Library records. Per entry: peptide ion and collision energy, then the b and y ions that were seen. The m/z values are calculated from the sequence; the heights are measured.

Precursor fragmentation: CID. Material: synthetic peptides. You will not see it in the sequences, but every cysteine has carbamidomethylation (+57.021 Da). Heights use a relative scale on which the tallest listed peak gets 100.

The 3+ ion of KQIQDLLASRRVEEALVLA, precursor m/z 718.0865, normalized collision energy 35
203.139:1 y2
257.161:1 b2
302.207:1 y3
307.169:1 b5++
370.245:1 b3
415.292:1 y4
420.253:1 b7++
486.329:1 y5
498.303:1 b4
499.287:1 b9++
500.295:1 y9++
577.338:1 b10++
578.346:1 y10++
613.330:5 b5
615.371:1 y6
621.862:1 y11++
655.389:2 b11++
657.380:1 y12++
704.923:1 b12++
726.414:2 b6
744.414:1 y7
769.444:4 b13++
770.464:15 y14++
833.965:4 b14++
839.499:1 b7
843.482:1 y8
869.484:3 b15++
892.007:6 y16++
910.536:1 b8
926.026:21 b16++
948.549:24 y17++
975.560:100 b17++
997.568:1 b9
999.583:1 y9
1012.579:47 y18++
1032.102:13 b18++
1153.669:1 b10
1242.716:1 y11
1309.770:1 b11
1313.754:1 y12
1783.007:1 y16

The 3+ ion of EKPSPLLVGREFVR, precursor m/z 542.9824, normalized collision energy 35
175.119:1 y1
178.102:1 b3++
211.132:1 y3++
258.145:1 b2
270.145:1 b5++
274.187:1 y2
353.703:1 y5++
355.198:1 b3
382.214:1 y6++
383.229:1 b7++
421.256:1 y3
431.748:1 y7++
442.230:1 b4
461.274:1 b9++
488.290:1 y8++
539.282:1 b5
539.324:1 b10++
544.832:1 y9++
550.298:1 y4
593.359:2 y10++
603.846:1 b11++
636.875:2 y11++
652.366:1 b6
677.380:1 b12++
685.401:100 y12++
706.399:1 y5
726.914:1 b13++
749.449:1 y13++
763.421:1 y6
765.451:1 b7
862.489:1 y7
864.519:1 b8
1088.657:1 y9

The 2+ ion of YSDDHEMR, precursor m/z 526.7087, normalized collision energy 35
175.119:11 y1
251.103:10 b2
286.634:14 y4++
306.159:24 y2
309.611:1 b5++
344.148:19 y5++
366.130:7 b3
401.661:61 y6++
435.202:36 y3
445.177:100 y7++
481.157:28 b4
572.261:44 y4
618.215:17 b5
687.288:27 y5
747.258:19 b6
802.315:53 y6
878.299:11 b7
889.347:21 y7

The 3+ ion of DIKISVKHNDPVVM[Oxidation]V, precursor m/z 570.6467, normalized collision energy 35
229.118:2 b2
265.122:20 y2
279.168:1 b5++
357.213:1 b3
364.190:11 y3
461.279:1 b8++
463.258:1 y4
463.724:1 y8++
470.297:2 b4
518.301:6 b9++
527.771:2 y9++
557.329:1 b5
560.311:9 y5
575.814:5 b10++
577.305:1 y10++
620.821:1 y11++
624.341:1 b11++
656.398:2 b6
673.875:32 b12++
675.338:2 y6
677.363:3 y12++
723.409:100 b13++
741.411:12 y13++
784.493:1 b7
789.381:2 y7
796.927:53 b14++
921.552:1 b8
926.440:1 y8
1035.595:1 b9
1054.535:1 y9
1150.621:1 b10